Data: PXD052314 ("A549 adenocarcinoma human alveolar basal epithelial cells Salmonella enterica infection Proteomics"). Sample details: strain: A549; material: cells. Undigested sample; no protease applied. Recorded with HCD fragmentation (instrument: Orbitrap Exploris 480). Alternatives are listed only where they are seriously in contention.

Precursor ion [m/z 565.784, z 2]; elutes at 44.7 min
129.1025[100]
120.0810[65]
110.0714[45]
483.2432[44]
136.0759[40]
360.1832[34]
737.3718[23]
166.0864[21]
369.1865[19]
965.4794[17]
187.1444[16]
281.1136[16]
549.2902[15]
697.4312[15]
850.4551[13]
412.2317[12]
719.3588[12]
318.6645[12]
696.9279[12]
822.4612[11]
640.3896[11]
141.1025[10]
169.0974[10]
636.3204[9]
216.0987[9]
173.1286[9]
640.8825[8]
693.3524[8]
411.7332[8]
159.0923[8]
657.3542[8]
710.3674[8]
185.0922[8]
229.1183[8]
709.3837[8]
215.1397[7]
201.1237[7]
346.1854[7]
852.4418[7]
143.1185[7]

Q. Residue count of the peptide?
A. 10 residues in total.

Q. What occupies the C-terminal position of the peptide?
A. F = phenylalanine.

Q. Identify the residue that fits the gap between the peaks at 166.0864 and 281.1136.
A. A residue mass of 115.0269, that of aspartate (D), matches the observed gap of 115.0272.

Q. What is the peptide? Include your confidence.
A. (+42.01)-AAARHSTLDF (99%)

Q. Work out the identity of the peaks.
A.
m/z 166.0864: y1+
m/z 281.1136: y2+
m/z 185.0922: b2+
m/z 412.2317: b4+
m/z 549.2902: b5+
m/z 636.3204: b6+
m/z 318.6645: b6++
m/z 737.3718: b7+
m/z 369.1865: b7++
m/z 850.4551: b8+
m/z 965.4794: b9+
m/z 483.2432: b9++
m/z 719.3588: b7-H2O+
m/z 360.1832: b7-H2O++
m/z 822.4612: a8+
m/z 187.1444: int TL-CO
m/z 201.1237: int LD-CO
m/z 215.1397: int TL
m/z 229.1183: int LD
m/z 110.0714: Imm-H
m/z 120.0810: Imm-F

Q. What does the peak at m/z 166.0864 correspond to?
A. Peak m/z 166.0864 -> y1+: the last residue (F), charge 1+.

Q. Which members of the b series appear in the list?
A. b2, b4, b5, b6, b7, b8 and b9.

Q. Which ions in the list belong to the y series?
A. y1 and y2.

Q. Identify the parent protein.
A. Spermine synthase (SMS, P52788, Homo sapiens), residues 2 to 11.